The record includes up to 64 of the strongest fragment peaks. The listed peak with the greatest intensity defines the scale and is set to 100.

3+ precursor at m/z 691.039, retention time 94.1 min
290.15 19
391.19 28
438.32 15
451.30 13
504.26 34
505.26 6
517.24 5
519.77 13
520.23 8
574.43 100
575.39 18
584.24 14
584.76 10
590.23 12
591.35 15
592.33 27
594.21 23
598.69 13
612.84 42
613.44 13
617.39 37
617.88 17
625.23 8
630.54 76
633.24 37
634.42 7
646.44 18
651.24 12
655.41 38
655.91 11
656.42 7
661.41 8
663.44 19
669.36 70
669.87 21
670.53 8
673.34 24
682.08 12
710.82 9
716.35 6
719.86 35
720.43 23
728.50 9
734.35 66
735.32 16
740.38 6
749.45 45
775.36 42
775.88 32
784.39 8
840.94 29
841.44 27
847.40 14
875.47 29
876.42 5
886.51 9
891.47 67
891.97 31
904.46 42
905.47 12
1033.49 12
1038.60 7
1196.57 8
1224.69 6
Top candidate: [TMTpro]-VAVPGFYEGITELTDR
Match confidence: confident, 99%
Modified residues: a TMTpro tag on the N-terminus; Chemical formula: C88[13C]7H148N20[15N]2O29; Calculated mass: 2070.0958 Da; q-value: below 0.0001; Protein match: Acetylornithine deacetylase/Succinyl-diaminopimelate desuccinylase-related deacylase (KY5_5305, A0A291QFT8); Location: 257-272; Measured neutral mass: 2070.095 Da; Stretches of unproven order: V1-V3, P4-G5, D15-R16
Ions assigned: 290.15 is y2; 391.19 is y3; 504.26 is y4; 505.26 is y4 isotope; 517.24 is y9++; 574.43 is b3; 575.39 is b3 isotope; 584.24 is b8++; 598.69 is y10++; 612.84 is b9++; 633.24 is y5; 634.42 is y5 isotope; 663.44 is y11-H2O++; 669.36 is b10++; 716.35 is y6-H2O; 719.86 is b11++; 728.50 is b5; 734.35 is y6; 735.32 is y6 isotope; 740.38 is y13-H2O++; 749.45 is y13++; 775.36 is b12-H2O++; 784.39 is b12++; 840.94 is b13++; 847.40 is y7; 875.47 is b6; 876.42 is b6 isotope; 891.47 is b14++; 904.46 is y8; 905.47 is y8 isotope; 1033.49 is y9; 1038.60 is b7; 1196.57 is y10; 1224.69 is b9

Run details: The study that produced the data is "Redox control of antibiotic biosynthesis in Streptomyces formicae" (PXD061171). The sample was sourced from Streptomyces formicae. Recorded for this sample: material: whole-cell biomass; medium: SFM agar; time: 5 days growth. The digesting enzyme was trypsin. Instrument: Orbitrap Eclipse (fragmentation by CID). Expect fragment mass errors of up to 0.5 m/z.